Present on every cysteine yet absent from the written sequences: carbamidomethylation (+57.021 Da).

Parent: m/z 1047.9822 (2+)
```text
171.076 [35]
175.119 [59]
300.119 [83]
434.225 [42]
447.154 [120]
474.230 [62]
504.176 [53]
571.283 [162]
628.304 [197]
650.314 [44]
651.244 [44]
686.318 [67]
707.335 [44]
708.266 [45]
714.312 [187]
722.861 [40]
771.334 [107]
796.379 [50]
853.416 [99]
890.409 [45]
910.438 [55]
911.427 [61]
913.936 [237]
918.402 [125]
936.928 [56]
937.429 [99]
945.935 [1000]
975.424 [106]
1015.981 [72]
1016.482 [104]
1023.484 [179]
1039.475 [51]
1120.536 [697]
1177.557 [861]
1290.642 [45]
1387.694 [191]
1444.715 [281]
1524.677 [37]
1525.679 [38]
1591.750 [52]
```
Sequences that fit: {"GFP(ox)GEM(ox)GPIGPP(ox)GPQGPP(ox)GER": 0.70}
Neutral mass: 2093.950 Da
Assignments: internal P(ox)G at 171.076, y1 at 175.119, internal P(ox)GE at 300.119, internal P(ox)GEM(ox) at 447.154, y4 at 474.230, internal P(ox)GEM(ox)G at 504.176, y5 at 571.283, y6 at 628.304, b6 at 651.244, b7 at 708.266, y15^2 at 722.861, y16^2 at 796.379, y8 at 853.416, a9 at 890.409, y9 at 910.438, b10-CH4SO at 911.427, y19-CH4SO^2 at 913.936, b9 at 918.402, y19-H2O^2 at 936.928, y19-NH3^2 at 937.429, y19^2 at 945.935, b10 at 975.424, prec-CH4SO^2 at 1015.981, prec-CH4SO^2+i at 1016.482, y10 at 1023.484, prec-NH3^2 at 1039.475, y11 at 1120.536, y12 at 1177.557, y13 at 1290.642, y14 at 1387.694, y15 at 1444.715, b16 at 1524.677, b16+i at 1525.679, y16 at 1591.750

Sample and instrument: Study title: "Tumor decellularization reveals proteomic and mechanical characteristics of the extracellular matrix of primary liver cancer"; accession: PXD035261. Taxon: Homo sapiens. Proteins were proteolysed with trypsin. Spectra were recorded on Orbitrap Fusion Lumos using HCD fragmentation.